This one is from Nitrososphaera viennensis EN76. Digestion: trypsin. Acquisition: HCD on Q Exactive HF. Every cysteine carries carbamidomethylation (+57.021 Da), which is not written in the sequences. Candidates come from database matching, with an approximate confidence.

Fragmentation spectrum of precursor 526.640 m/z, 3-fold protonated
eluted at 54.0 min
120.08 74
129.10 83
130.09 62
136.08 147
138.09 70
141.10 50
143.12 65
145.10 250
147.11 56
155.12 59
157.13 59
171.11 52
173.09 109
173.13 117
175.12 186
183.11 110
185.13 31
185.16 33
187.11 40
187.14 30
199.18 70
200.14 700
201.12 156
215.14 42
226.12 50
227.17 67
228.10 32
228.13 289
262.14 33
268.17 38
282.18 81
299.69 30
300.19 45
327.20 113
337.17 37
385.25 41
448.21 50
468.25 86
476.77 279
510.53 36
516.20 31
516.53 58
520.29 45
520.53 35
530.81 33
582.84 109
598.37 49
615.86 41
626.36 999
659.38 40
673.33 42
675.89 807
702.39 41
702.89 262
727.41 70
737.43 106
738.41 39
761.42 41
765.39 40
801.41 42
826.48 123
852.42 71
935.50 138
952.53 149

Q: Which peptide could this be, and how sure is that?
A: {"NLVSIVPQEGRPLR": "99%"}

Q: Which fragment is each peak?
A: SI-28 internal 173.13; y1 175.12; SI-18 internal 183.11; VS internal 187.11; a2 200.14; SI internal 201.12; PQ internal 226.12; b2 228.13; LVS-18 internal 282.18; y5^2+ 299.69; LVS internal 300.19; b3 327.20; y3 385.25; y8-17^2+ 468.25; y8^2+ 476.77; y10^2+ 582.84; y11^2+ 626.36; y12^2+ 675.89; y8-17 935.50; y8 952.53

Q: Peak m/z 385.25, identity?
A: At m/z 385.25: y3, corresponding to the last 3 residues (PLR), charge 1+.

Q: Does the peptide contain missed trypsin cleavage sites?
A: No missed cleavages.

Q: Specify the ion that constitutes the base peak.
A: The m/z 626.36 peak is y11^2+, meaning the last 11 residues (SIVPQEGRPLR), charge 2+.

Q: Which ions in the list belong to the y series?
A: y1, y3, y5, y8, y10, y11 and y12.